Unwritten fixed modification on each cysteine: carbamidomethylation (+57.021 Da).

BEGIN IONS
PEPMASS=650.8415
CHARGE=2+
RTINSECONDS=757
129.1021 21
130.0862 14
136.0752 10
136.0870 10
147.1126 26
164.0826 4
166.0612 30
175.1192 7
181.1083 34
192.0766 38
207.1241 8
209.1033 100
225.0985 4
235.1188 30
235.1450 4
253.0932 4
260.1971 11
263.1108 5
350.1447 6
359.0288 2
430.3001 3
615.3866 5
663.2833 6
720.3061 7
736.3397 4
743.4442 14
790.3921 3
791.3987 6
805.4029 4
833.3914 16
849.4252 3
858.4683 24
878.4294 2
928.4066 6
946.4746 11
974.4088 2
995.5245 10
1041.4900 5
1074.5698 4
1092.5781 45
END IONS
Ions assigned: 147.1126 = y1+; 260.1971 = y2+; 430.3001 = y4+; 615.3866 = y6+; 743.4442 = y8+; 858.4683 = y9+; 995.5245 = y10+; 1092.5781 = y11+; 209.1033 = b2+; 928.4066 = b10+; 1041.4900 = b11+; 129.1021 = y1-H2O+; 130.0862 = y1-NH3+; 1074.5698 = y11-H2O+; 181.1083 = a2+; 207.1241 = HP-CO internal; 225.0985 = HD-CO internal; 235.1188 = HP internal; 253.0932 = HD internal; 350.1447 = PHD internal
Leading candidate: AHPHDGAGQGLIK (99%)
Mods: none
Monoisotopic mass: 1299.6684 Da
Intensity explained: 68%
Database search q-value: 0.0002
Residues whose order the peaks leave open: A1-H2, G6-A7, G8-Q9

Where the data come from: Digest: trypsin. MS2 spectra: HCD, acquired on Q Exactive HF.